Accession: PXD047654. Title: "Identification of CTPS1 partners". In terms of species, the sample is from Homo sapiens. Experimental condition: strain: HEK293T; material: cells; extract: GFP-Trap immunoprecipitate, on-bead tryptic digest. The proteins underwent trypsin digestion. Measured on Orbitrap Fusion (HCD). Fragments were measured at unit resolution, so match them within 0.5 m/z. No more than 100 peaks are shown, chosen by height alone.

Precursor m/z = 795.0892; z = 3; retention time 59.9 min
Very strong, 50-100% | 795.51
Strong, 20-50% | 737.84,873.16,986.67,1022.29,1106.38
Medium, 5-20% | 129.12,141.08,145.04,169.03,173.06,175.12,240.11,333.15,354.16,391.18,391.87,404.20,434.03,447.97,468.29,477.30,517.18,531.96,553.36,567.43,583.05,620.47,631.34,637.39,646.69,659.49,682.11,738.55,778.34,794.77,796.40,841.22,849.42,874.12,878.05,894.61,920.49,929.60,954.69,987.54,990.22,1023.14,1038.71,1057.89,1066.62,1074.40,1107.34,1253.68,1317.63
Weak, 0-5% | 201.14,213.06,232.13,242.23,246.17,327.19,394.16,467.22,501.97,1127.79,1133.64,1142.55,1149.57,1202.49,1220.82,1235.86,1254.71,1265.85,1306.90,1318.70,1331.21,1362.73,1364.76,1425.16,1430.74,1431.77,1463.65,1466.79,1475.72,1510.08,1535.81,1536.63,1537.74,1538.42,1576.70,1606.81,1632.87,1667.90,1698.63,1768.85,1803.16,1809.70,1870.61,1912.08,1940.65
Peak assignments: 175.12 y1 +R | 246.17 y2 +A | 333.15 y3 +S | 404.20 y4 +A | 517.18 y5 +L | 631.34 y6 +N | 778.34 y7 +M(ox) | 849.42 y8 +A | 920.49 y9 +A | 1149.57 y12 +ASA | 1220.82 y13 +A | 1317.63 y14 +P | 659.49 y14²⁺ | 1430.74 y15 +I | 873.16 y18²⁺ +ASR | 929.60 y19²⁺ +L | 986.67 y20²⁺ +N | 1022.29 y21²⁺ +A | 682.11 y21³⁺ | 1057.89 y22²⁺ +A | 1106.38 y23²⁺ +P | 737.84 y23³⁺ | 173.06 b2 +TA | 477.30 b10²⁺ | 1066.62 b11 +I | 1463.65 b16 | 990.22 b21²⁺ | 394.16 b5-H2O | 145.04 a2 | 242.23 a3 | 1364.76 a15 | 1318.70 y14+i
Sequences that fit: {"TAPAANLASRIPAASAAAM(ox)NLASAR": "99%"}
Modifications: oxidation on M19; Theoretical neutral mass: 2382.2438 Da; Intensity explained: 43%; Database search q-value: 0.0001; Protein's organism: Homo sapiens; Neutral mass: 2382.246 Da; Order not fixed by the main ion series: T1-A2, A8-R10, A14-A16